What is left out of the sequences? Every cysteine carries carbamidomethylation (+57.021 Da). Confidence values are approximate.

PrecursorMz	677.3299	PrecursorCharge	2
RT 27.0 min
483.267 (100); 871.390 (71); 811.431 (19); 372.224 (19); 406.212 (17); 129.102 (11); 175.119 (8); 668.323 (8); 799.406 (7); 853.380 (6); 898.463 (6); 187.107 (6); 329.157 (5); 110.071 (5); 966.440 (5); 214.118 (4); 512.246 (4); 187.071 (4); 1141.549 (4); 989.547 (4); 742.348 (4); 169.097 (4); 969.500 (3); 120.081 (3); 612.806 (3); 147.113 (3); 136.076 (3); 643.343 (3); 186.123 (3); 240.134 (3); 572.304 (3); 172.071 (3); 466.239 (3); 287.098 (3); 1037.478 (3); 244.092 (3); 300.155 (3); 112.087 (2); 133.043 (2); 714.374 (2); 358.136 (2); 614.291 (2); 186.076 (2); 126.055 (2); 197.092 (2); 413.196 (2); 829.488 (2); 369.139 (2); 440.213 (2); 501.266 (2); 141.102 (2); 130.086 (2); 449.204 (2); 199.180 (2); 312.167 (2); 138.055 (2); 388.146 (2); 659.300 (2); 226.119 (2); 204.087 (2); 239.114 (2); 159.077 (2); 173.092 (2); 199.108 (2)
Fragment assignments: 112.09 [immonium R-NH3], 159.08 [a2], 175.12 [y1], 187.07 [b2], 244.09 [internal AGN[+0.9840]], 300.16 [b3], 312.17 [y3-NH3], 329.16 [internal N[+0.9840]GR], 406.21 [y8^2], 466.24 [y5-NH3], 483.27 [y5], 612.81 [y13^2], 668.32 [prec-H2O^2], 853.38 [b9-H2O], 871.39 [b9], 966.44 [y10-NH3], 1037.48 [y11-NH3]
Candidate sequences:
1. EGLAGN[+0.9840]GRDPGPGR, 75%
2. other, 25%
Neutral mass: 1352.645 Da

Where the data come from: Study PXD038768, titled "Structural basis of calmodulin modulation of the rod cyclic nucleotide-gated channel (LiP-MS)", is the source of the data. Sample organism: Bos taurus. Sample conditions: material: rod outer segment membranes. Protease for the digest: trypsin. Instrument: Orbitrap Exploris 480 (fragmentation by HCD).